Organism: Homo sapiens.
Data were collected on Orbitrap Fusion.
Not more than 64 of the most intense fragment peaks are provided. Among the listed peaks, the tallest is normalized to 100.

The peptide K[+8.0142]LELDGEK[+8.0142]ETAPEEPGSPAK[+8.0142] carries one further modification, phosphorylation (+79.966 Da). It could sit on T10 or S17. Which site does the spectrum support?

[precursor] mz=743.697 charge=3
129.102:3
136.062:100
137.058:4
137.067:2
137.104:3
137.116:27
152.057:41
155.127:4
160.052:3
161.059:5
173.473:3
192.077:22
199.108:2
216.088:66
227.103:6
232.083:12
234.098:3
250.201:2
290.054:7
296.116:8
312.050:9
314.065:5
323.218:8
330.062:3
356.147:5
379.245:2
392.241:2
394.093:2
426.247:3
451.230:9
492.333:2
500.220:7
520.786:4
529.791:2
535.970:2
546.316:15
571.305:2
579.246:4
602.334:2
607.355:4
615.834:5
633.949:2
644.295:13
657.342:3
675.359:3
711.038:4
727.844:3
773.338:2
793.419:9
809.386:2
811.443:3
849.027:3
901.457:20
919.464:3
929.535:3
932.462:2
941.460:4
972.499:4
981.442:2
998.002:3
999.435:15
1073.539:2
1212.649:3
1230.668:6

Placement on S17 fits y9 2+ at 500.220, y6 at 644.295 and y9 at 999.435; placement on T10 does not. The site turns out to be S17: K[+8.0142]LELDGEK[+8.0142]ETAPEEPGS[+79.9663]PAK[+8.0142].

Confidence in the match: almost certain
Explained peaks: 137.116 y1-H2O | 155.127 y1 | 250.201 b2 | 323.218 y3 | 356.147 internal-PEE | 379.245 b3 | 392.241 y4-H3PO4 | 451.230 y9-H3PO4 2+ | 492.333 b4 | 500.220 y9 2+ | 520.786 b9-H2O 2+ | 529.791 b9 2+ | 546.316 y6-H3PO4 | 571.305 b10-H2O 2+ | 607.355 b5 | 615.834 b11 2+ | 644.295 y6 | 675.359 y7-H3PO4 | 711.038 p-H3PO4 3+ | 773.338 y7 | 793.419 b7 | 901.457 y9-H3PO4 | 929.535 b8 | 941.460 y18-H3PO4 2+ | 972.499 y10-H3PO4 | 998.002 y19-H3PO4 2+ | 999.435 y9 | 1073.539 y11-H3PO4 | 1212.649 b11-H2O | 1230.668 b11